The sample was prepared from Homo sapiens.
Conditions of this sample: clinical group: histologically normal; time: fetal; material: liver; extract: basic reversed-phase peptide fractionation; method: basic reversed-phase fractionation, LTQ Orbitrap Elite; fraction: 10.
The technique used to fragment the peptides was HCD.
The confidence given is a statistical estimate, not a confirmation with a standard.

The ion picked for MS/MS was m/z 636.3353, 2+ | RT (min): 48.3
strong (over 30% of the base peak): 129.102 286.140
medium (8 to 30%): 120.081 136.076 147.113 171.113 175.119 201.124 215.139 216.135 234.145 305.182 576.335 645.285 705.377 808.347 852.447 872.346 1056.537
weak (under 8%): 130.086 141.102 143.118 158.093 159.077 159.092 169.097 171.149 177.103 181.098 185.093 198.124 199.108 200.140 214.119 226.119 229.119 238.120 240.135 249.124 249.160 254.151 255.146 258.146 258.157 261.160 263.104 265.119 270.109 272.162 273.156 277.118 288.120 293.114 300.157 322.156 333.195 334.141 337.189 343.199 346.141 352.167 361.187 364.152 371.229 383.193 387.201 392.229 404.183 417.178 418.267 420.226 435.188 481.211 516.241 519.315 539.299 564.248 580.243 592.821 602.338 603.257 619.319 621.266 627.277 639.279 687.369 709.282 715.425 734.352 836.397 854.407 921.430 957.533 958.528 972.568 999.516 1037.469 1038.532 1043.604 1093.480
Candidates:
#1 SKGFFEGTIASK - very high
Elemental formula: C58H90N14O18 | Calculated monoisotopic mass: 1270.6558 Da | Share of listed intensity explained: 51% | Cleavages seen: 11 of 11 | Protein match: Coatomer subunit alpha (COPA, P53621) | Species: Homo sapiens | Neutral mass: 1270.656 Da
Interpreted peaks: y1-H2O = 129.102, b2 = 216.135, y10 = 1056.537, y2 = 234.145, y3 = 305.182, y8 = 852.447, y6 = 576.335, y1 = 147.113, y7 = 705.377, immonium F = 120.081, y4 = 418.267, y1-NH3 = 130.086, b2-H2O = 198.124, b3 = 273.156, y9 = 999.516, b2-NH3 = 199.108, b3-H2O = 255.146, a4 = 392.229, b10 = 1038.532, y5 = 519.315, GTI-H2O internal = 254.151, b8-H2O = 836.397, b4 = 420.226, FEGT internal = 435.188, EGT-H2O internal = 270.109, GFF internal = 352.167, FEG internal = 334.141, KGF internal = 333.195, b8 = 854.407, y11++ = 592.821, y7-H2O = 687.369, GFFE internal = 481.211, GTIA internal = 343.199, GTI internal = 272.162, EGT internal = 288.120